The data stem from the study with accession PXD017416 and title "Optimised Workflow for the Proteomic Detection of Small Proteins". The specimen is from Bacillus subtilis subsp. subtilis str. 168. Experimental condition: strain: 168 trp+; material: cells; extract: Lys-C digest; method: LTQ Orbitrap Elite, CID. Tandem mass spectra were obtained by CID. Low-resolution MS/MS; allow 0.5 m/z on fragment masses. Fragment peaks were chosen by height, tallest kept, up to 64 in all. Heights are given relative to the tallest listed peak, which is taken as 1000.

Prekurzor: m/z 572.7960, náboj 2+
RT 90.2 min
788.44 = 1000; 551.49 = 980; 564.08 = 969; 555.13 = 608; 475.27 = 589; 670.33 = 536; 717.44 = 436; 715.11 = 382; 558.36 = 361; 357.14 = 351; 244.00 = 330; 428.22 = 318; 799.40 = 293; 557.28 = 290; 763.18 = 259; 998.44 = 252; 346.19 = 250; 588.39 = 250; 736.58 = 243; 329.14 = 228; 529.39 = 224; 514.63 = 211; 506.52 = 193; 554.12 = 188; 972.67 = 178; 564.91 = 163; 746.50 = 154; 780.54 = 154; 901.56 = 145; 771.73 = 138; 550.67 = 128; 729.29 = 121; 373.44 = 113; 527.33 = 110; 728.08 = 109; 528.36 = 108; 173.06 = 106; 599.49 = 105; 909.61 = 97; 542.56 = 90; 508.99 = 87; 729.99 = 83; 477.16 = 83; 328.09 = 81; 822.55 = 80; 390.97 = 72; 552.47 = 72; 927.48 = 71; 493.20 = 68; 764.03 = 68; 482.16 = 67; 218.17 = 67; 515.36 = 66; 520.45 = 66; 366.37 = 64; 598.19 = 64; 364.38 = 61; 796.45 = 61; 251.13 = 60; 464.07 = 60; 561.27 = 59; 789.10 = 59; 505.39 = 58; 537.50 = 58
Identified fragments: y2 +AK (218.17); y3 +Q (346.19); y4 +E (475.27); y5 +L (588.39); y6 +E (717.44); y7 +A (788.44); y8 +I (901.56); y9 +A (972.67); b1 +[+43.0058]-E (173.06); b2 +A (244.00); b3 +I (357.14); b4 +A (428.22); b5 +E (557.28); b6 +L (670.33); b7 +E (799.40); b8 +Q (927.48); b9 +A (998.44); a3 or y3-NH3 (329.14); p-H2O++ (564.08)
Proposed peptides: {"[+43.0058]-EAIAELEQAK": 0.90}
Monoisotopic mass: 1143.5772 Da
Error: +0.2 ppm
Share of listed intensity explained: 50%
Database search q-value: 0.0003